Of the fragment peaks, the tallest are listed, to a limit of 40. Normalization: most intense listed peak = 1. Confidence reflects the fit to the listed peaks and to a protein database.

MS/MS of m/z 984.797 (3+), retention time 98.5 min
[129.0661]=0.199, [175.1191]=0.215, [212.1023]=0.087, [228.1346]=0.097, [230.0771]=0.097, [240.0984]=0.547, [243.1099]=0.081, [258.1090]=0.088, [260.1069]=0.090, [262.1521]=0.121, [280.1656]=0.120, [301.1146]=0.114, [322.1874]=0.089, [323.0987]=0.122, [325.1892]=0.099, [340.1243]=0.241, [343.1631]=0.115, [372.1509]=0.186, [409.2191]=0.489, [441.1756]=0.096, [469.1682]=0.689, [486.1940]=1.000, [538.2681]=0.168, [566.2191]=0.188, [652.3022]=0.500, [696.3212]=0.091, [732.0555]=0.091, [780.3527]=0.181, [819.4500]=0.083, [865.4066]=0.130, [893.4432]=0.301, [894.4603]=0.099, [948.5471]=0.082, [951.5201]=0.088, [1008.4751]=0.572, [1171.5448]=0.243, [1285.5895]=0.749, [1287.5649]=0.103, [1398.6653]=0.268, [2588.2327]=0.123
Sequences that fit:
* (ac)-SQNNPLSVC(cam)VADNLINYDIQNESFR, confident
Mods: acetylation on the N-terminus and carbamidomethylation on C9; Theoretical neutral mass: 2951.3719 Da; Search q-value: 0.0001; Organism: Plasmodium falciparum; Neutral mass: 2951.369 Da; Order taken from the database: S1-Q2, P5-L6, S7-L14
Explained peaks: y1 175.1191, int(NP) 212.1023, int(NL) 228.1346, int(DN) 230.0771, b2-H2O 240.0984, int(QN) 243.1099, b2 258.1090, int(VC(cam)) 260.1069, int(ADN) 301.1146, y2 322.1874, int(NPL) 325.1892, int(DNL) 343.1631, b3 372.1509, y3 409.2191, b4-NH3 469.1682, b4 486.1940, y4 538.2681, b5-NH3 566.2191, y5 652.3022, b6 696.3212, y6 780.3527, b8-NH3 865.4066, y7 893.4432, y8 1008.4751, y9 1171.5448, y10 1285.5895, y11 1398.6653

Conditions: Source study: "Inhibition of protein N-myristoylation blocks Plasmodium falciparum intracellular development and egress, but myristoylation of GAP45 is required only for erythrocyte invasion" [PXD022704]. This one is from Plasmodium falciparum 3D7. Proteolytic enzyme: trypsin. Spectra were acquired on Q Exactive.